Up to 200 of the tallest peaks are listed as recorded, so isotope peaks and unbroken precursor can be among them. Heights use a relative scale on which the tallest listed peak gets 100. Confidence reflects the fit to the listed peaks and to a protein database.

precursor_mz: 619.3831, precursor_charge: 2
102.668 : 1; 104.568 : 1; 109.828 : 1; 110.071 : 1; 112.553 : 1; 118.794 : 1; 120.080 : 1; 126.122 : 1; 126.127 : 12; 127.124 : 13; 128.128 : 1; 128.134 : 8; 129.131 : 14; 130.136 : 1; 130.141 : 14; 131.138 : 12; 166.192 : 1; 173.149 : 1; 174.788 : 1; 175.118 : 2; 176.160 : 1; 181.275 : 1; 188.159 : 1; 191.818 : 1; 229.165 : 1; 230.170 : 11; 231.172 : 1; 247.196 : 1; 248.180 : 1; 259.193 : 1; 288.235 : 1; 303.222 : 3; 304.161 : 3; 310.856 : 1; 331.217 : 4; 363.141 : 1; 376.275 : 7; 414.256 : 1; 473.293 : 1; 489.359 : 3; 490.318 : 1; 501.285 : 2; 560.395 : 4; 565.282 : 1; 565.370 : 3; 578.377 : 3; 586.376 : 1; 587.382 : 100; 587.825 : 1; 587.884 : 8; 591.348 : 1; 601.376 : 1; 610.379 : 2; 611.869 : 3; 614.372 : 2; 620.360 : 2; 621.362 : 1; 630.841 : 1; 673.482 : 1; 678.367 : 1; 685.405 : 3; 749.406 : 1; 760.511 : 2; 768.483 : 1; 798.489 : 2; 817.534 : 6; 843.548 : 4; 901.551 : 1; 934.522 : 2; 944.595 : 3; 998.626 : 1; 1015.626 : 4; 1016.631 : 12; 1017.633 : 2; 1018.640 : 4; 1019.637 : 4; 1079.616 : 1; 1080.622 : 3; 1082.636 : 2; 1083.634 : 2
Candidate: [+229.1629]-TM[+15.9949]SIALK[+229.1629] (90%)
Modified residues: a TMT 6/10/11-plex tag on the N-terminus, oxidation on M2 and a TMT 6/10/11-plex tag on K7; Chemical formula: C49[13C]8H102N10[15N]2O15S; Precursor error: -0.1 ppm; Intensity explained: 73%; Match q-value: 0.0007; Measured neutral mass: 1236.752 Da
Identified fragments: 126.12 reporter ion, 126.13 reporter ion, 127.12 reporter ion, 128.13 reporter ion, 128.13 reporter ion, 129.13 reporter ion, 130.14 reporter ion, 130.14 reporter ion, 131.14 reporter ion, 230.17 intact tag, 231.17 intact tag 13C, 303.22 a1, 331.22 b1, 376.28 y1, 414.26 b2-CH4SO, 489.36 y2, 501.29 b3-CH4SO, 560.40 y3, 565.28 b3, 587.38 prec-CH4SO++, 587.88 prec-CH4SO++ 13C, 610.38 prec-H2O++, 614.37 b4-CH4SO, 673.48 y4, 678.37 b4, 685.41 b5-CH4SO, 749.41 b5, 760.51 y5, 798.49 b6-CH4SO, 843.55 y6-CH4SO

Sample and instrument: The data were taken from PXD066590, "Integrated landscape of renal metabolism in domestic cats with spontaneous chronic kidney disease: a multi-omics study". Material from Felis catus was analysed. Digest: trypsin. Acquisition was done on Orbitrap Fusion Lumos.